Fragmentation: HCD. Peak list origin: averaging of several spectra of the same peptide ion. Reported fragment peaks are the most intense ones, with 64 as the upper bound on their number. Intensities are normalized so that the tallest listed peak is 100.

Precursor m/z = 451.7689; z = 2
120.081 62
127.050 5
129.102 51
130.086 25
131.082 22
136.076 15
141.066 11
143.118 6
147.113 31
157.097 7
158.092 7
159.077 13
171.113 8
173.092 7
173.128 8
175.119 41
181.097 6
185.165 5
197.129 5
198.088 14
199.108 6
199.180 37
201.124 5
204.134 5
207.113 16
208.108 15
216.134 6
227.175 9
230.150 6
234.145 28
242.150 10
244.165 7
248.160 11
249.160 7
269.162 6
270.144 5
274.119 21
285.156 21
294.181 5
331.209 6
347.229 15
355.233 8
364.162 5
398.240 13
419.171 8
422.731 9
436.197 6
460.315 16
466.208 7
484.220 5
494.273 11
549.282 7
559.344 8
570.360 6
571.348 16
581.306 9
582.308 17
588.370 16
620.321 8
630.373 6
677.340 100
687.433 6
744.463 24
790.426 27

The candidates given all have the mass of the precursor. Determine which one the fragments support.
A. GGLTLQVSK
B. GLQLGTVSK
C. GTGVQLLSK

C, which is GTGVQLLSK. Count of matched b and y ions: 2 for A, 3 for B and 8 for C.

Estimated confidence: 0.99
Assignments: 129.102: y1-H2O+ | 147.113: y1+ | 234.145: y2+ | 130.086: y1-NH3+ | 744.463: y7+ | 131.082: a2+ | 285.156: int(GVQ) | 460.315: y4+ | 571.348: y5-NH3+ | 588.370: y5+ | 347.229: y3+ | 198.088: b3-H2O+ | 159.077: b2+ | 398.240: int(GVQL) | 141.066: b2-H2O+ | 355.233: int(QLL) | 216.134: y2-H2O+ | 570.360: y5-H2O+ | 687.433: y6+